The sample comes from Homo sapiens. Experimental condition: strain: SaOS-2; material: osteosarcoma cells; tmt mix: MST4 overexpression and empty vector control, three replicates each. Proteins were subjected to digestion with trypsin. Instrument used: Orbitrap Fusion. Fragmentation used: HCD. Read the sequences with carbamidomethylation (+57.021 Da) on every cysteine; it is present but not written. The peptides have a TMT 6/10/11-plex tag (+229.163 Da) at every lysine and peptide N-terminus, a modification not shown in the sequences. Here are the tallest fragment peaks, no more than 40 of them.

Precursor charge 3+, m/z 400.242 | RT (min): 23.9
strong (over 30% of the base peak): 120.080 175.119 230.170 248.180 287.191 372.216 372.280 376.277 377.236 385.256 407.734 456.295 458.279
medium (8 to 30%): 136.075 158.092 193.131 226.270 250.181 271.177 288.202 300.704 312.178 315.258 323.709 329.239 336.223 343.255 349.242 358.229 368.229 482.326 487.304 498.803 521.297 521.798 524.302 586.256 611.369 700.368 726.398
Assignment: LREDAPLR
Estimated probability: 0.99
PTMs: only the fixed ones
Calculated monoisotopic mass: 1197.7033 Da
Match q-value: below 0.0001
What each peak is:
  158.09 y1-NH3
  175.12 y1
  193.13 y3 2+
  230.17 cleaved tag
  250.18 b2 2+
  271.18 y2-NH3
  288.20 y2
  315.26 a1
  343.26 b1
  368.23 y3-NH3
  372.22 b4 2+
  385.26 y3
  407.73 b5 2+
  456.30 y4
  482.33 b2-NH3
  611.37 b3-NH3
  700.37 y6
  726.40 b4-NH3